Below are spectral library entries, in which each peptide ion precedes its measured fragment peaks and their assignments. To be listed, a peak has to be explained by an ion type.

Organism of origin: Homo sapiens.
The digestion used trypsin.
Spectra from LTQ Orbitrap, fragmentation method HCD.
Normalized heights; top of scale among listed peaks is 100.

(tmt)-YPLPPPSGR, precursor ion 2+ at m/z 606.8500
112.087	5	R-NH3 immonium
136.076	4	Y immonium
158.092	5	y1-NH3
175.119	13	y1
230.170	100	tag ion
257.143	3	y5++
305.669	3	y6++
365.239	15	a1
393.234	23	b1
399.199	3	y4-NH3
416.227	2	y4
490.287	5	b2
496.252	7	y5-NH3
513.279	5	y5
593.303	12	y6-NH3
597.841	2	parent-H2O++
603.371	19	b3
610.331	22	y6
723.412	2	y7
820.468	27	y8
Est. probability: 99%

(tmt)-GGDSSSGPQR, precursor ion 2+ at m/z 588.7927
112.087	24	R-NH3 immonium
155.082	20	GP internal
158.092	31	y1-NH3
175.119	98	y1
198.124	9	PQ-CO internal
226.119	38	PQ internal
230.170	68	tag ion
259.197	6	a1
286.151	11	y2-NH3
287.192	9	b1
383.204	37	y3-NH3
400.232	12	y3
440.224	27	y4-NH3
457.252	18	y4
459.240	80	b3
527.257	9	y5-NH3
544.283	13	y5
546.273	24	b4
579.788	11	parent-H2O++
605.309	18	a5
615.291	11	b5-H2O
631.316	11	y6
633.306	41	b5
692.341	32	a6
700.341	11	y7-H2O
701.328	8	y7-NH3
702.323	13	b6-H2O
718.349	92	y7
720.338	35	b6
749.360	13	a7
759.348	19	b7-H2O
777.358	100	b7
874.414	6	b8
890.389	9	y9
Est. probability: 99%

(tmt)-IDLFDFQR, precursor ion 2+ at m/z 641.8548
112.087	8	R-NH3 immonium
120.081	100	F immonium
158.092	13	y1-NH3
175.119	64	y1
201.124	6	DL-CO internal
229.118	7	DL internal
230.170	75	tag ion
235.108	10	FD-CO internal
263.103	8	FD internal
276.135	9	FQ internal
286.151	14	y2-NH3
303.179	7	y2
315.260	17	a1
343.255	15	b1
376.187	6	DLF internal
391.162	3	DFQ internal
433.220	8	y3-NH3
450.246	79	y3
458.282	62	b2
491.213	6	DLFD internal
543.372	5	a3
548.248	6	y4-NH3
565.274	4	y4
571.365	40	b3
690.440	5	a4
712.344	6	y5
718.436	14	b4
825.425	37	y6
833.461	69	b5
923.426	4	y7-NH3
940.454	15	y7
952.533	6	a6
980.531	5	b6
Est. probability: 99%